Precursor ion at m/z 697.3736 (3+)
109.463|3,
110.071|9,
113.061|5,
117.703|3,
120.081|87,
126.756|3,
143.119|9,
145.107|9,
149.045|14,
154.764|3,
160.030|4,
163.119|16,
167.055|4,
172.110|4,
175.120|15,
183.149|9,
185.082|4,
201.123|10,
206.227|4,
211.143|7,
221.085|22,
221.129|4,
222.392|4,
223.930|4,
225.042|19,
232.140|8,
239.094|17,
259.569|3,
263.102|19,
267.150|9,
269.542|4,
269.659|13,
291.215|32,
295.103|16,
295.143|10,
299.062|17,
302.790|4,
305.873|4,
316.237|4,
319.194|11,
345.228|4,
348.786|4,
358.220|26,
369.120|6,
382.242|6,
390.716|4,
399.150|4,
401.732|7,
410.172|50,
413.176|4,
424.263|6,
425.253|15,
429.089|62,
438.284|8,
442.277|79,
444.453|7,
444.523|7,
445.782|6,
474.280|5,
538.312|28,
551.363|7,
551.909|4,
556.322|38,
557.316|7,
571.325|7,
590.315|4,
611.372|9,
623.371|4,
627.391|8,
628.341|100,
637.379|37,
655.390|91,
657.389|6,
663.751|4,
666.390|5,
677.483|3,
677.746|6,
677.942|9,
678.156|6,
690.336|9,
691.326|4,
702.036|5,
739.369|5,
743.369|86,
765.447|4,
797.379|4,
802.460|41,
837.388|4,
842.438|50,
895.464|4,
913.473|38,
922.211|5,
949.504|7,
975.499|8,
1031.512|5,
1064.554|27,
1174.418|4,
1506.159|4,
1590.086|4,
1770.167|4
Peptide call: [+144.1021]-VNPTVFFDIAVDGEPLGR (prob. 99%)
Modified residues: an iTRAQ 4-plex tag on the N-terminus
Chemical formula: C93[13C]3H148N23[15N]O28
Calculated mass: 2089.0966 Da
Error: +1.1 ppm
Bonds covered: 14 of 17
Measured neutral mass: 2089.099 Da
Fragment annotation:
  120.08 immonium F
  175.12 y1
  183.15 int(PL-CO)
  201.12 int(TV)
  211.14 int(PL)
  232.14 y2
  263.10 int(FD)
  267.15 int(FF-CO)
  295.14 int(FF)
  345.23 y3
  358.22 b2
  399.15 int(DGEP)
  410.17 int(FFD)
  424.26 y4-H2O
  425.25 y4-NH3
  442.28 y4
  538.31 b4-H2O
  556.32 b4
  571.33 y5
  627.39 a5
  628.34 y6
  637.38 b5-H2O
  655.39 b5
  743.37 y7
  802.46 b6
  842.44 y8
  895.46 y9-H2O
  913.47 y9
  1064.55 b8

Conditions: Sample source (organism): Homo sapiens. Recorded for this sample: strain: HCT116; material: cells; health: colorectal cancer; itraq mix: metastatic clone (116, 117) vs non-metastatic parent clone (114, 115). The proteins underwent trypsin digestion. Acquisition was done on LTQ Orbitrap Velos.